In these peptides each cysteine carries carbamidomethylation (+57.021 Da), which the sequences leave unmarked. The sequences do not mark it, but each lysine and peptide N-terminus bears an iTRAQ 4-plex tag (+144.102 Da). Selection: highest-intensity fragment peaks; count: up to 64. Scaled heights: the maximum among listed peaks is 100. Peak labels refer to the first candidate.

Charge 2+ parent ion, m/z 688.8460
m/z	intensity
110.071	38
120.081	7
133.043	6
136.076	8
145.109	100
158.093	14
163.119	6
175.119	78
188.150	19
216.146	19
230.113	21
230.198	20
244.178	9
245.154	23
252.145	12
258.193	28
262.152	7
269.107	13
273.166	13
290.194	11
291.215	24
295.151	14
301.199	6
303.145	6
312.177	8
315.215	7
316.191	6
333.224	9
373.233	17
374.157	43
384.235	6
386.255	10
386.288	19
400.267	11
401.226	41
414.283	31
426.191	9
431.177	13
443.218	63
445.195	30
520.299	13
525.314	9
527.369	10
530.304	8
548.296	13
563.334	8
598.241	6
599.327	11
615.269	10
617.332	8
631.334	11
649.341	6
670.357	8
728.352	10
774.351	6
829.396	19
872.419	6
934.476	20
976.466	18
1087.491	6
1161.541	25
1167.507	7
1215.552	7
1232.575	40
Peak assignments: 110.071 [immonium H]; 120.081 [immonium F]; 145.109 [tag ion]; 158.093 [y(1)-NH3]; 175.119 [y(1)]; 188.150 [a(1)]; 216.146 [b(1)]; 269.107 [MH internal]; 273.166 [b(2)]; 295.151 [y(2)-NH3]; 312.177 [y(2)]; 373.233 [a(3)]; 401.226 [b(3)]; 426.191 [y(3)-NH3]; 443.218 [y(3)]; 520.299 [a(4)]; 548.296 [b(4)]; 598.241 [y(5)-NH3]; 615.269 [y(5)]; 631.334 [b(5)-H2O]; 649.341 [b(5)]; 728.352 [y(6)]; 829.396 [y(7)]; 934.476 [b(8)]; 976.466 [y(8)]; 1087.491 [y(9)-NH3]; 1161.541 [y(10)]
ID: AGQFTLGN[Deamidated]MHR (firm)
Mods: deamidation on N8
Formula: C56[13C]3H93N18[15N]O17S
Intensity explained: 55%
Bonds covered: 9 of 10
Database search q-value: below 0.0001
Residues the ladder does not order: G7-N8

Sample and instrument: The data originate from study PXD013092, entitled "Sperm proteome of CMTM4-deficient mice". This one is from Mus musculus. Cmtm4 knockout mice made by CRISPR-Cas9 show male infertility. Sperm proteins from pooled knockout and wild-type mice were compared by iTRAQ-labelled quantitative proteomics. Sample conditions: material: sperm; itraq mix: Cmtm4 knockout and wild type. The sample was digested using trypsin. The data come from Q Exactive.